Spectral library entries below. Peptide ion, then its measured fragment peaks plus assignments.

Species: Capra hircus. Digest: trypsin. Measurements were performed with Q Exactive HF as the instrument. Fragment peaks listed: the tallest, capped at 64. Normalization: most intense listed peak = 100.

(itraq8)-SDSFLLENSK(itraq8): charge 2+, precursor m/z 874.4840
103.088 ... 6
139.087 ... 18
141.093 ... 37
143.109 ... 8
145.100 ... 10
147.110 ... 47
149.116 ... 19
157.097 ... 10
159.104 ... 20
163.111 ... 6
184.097 ... 4
186.103 ... 11
190.151 ... 6
201.183 ... 43
203.184 ... 100
205.190 ... 42
219.193 ... 18
221.194 ... 41
223.201 ... 21
243.135 ... 5 (int. LE)
305.208 ... 17 (cleaved tag)
318.158 ... 6
348.190 ... 8 (int. SFL)
350.135 ... 5 (int. DSF)
364.247 ... 5 (a(1)+)
374.110 ... 5
374.231 ... 20
392.240 ... 34 (b(1)+)
409.266 ... 5
451.315 ... 25 (y(1)+)
489.254 ... 11 (b(2)-H2O+)
507.267 ... 91 (b(2)+)
521.176 ... 4
538.346 ... 20 (y(2)+)
566.304 ... 9 (a(3)+)
576.288 ... 13 (b(3)-H2O+)
594.299 ... 44 (b(3)+)
635.361 ... 5 (y(3)-NH3+)
652.385 ... 19 (y(3)+)
695.365 ... 10
711.348 ... 4
713.372 ... 42 (a(4)+)
723.354 ... 30 (b(4)-H2O+)
740.381 ... 5
741.368 ... 86 (b(4)+)
763.418 ... 6 (y(4)-H2O+)
781.427 ... 16 (y(4)+)
826.453 ... 24 (a(5)+)
836.448 ... 7 (b(5)-H2O+)
854.451 ... 85 (b(5)+)
894.514 ... 16 (y(5)+)
937.500 ... 5
939.543 ... 8 (a(6)+)
967.537 ... 26 (b(6)+)
1007.599 ... 7 (y(6)+)
1096.576 ... 20 (b(7)+)
1210.621 ... 9 (b(8)+)
1241.700 ... 9 (y(8)+)
1425.751 ... 5
1426.727 ... 6
1443.755 ... 24
1583.850 ... 5
1584.822 ... 5
1601.860 ... 5
P(correct): 0.99